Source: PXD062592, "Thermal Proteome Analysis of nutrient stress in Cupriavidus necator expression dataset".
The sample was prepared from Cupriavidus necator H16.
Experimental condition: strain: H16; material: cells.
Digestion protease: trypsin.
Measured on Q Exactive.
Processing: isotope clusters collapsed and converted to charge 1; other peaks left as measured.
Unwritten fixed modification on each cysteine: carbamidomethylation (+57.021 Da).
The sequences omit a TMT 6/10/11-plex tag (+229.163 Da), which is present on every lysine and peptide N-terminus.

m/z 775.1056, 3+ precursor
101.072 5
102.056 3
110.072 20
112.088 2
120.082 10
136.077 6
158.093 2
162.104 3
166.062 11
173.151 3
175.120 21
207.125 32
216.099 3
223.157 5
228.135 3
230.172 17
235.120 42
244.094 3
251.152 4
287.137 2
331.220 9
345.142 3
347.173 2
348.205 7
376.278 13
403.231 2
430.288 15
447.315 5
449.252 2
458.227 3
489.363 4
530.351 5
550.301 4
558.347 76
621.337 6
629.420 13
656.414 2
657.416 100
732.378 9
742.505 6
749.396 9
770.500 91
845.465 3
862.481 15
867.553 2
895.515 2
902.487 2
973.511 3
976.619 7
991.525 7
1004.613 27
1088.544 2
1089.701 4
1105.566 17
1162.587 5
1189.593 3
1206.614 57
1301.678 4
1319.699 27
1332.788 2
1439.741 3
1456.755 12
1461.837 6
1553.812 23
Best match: TVQVIPHITNEIQAFVER
Match confidence: 99%
Modifications: only the fixed ones | Molecular formula: C102[13C]4H172N27[15N]O30 | Monoisotopic mass: 2322.2899 Da | Intensity explained: 91% | Bonds covered: 16 of 17 | From protein: CTP synthase (pyrG, Q0KCE5) | Protein positions: 111-128 | Taxon: Cupriavidus necator | Neutral mass: 2322.295 Da | Order not shown by the fragments: V16-E17
Assignments:
175.120 y1
403.231 y3
550.301 y4
621.337 y5
749.396 y6
862.481 y7
991.525 y8
1105.566 y9
1206.614 y10
1319.699 y11
1456.755 y12
1553.812 y13
331.220 b1
430.288 b2
558.347 b3
657.416 b4
770.500 b5
867.553 b6
1004.613 b7
1332.788 b10
1461.837 b11
158.093 y1-NH3
287.137 y2-NH3
973.511 y8-H2O
1088.544 y9-NH3
1189.593 y10-NH3
1301.678 y11-H2O
1439.741 y12-NH3
530.351 a3
629.420 a4
742.505 a5
976.619 a7
207.125 int(PH-CO)
216.099 int(TN)
223.157 int(HI-CO)
228.135 int(VQ)
235.120 int(PH)
244.094 int(NE)
251.152 int(HI)
345.142 int(TNE)
347.173 int(QAF)
348.205 int(IPH)
449.252 int(PHIT)
458.227 int(ITNE)
101.072 immonium Q
102.056 immonium E
110.072 immonium H
112.088 immonium R-NH3
120.082 immonium F
230.172 tag ion